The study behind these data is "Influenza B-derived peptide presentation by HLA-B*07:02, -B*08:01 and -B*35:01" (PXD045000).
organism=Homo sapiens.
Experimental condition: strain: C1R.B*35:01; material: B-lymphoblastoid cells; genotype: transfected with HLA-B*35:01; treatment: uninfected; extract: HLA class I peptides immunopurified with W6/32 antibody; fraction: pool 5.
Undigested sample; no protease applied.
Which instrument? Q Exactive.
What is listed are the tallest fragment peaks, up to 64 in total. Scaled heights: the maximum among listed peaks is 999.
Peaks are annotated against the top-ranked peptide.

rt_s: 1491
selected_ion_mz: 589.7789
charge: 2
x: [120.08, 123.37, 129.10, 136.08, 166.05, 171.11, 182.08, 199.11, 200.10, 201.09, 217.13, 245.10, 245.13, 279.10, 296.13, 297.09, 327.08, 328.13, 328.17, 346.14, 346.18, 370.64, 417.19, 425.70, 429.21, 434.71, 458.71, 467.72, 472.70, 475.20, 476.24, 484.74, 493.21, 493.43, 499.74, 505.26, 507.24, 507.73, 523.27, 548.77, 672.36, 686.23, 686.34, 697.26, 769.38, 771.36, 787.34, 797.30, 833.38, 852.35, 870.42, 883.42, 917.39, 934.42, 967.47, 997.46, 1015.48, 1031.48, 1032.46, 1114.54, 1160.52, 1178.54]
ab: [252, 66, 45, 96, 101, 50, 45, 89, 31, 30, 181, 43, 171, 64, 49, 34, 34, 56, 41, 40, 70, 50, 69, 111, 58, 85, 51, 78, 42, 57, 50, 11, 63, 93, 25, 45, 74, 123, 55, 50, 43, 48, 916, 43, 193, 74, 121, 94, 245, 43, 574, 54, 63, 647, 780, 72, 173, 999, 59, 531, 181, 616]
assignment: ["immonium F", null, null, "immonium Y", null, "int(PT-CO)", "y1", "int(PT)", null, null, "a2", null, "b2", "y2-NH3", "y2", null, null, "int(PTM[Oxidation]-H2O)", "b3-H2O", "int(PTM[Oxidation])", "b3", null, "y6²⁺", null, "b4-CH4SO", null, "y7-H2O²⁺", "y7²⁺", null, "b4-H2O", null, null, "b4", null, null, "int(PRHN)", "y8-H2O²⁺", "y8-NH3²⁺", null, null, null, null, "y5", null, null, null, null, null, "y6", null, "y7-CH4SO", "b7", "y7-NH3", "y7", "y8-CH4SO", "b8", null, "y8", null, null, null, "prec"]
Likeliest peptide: FPTM[Oxidation]PRHNY
Reliability: 0.99
Close rivals: n/a
Modified residues: oxidation on M4
Formula: C53H75N15O14S
Theoretical neutral mass: 1177.5339 Da
Share of listed intensity explained: 73%
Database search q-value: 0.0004
Residues the ladder does not order: P5-H7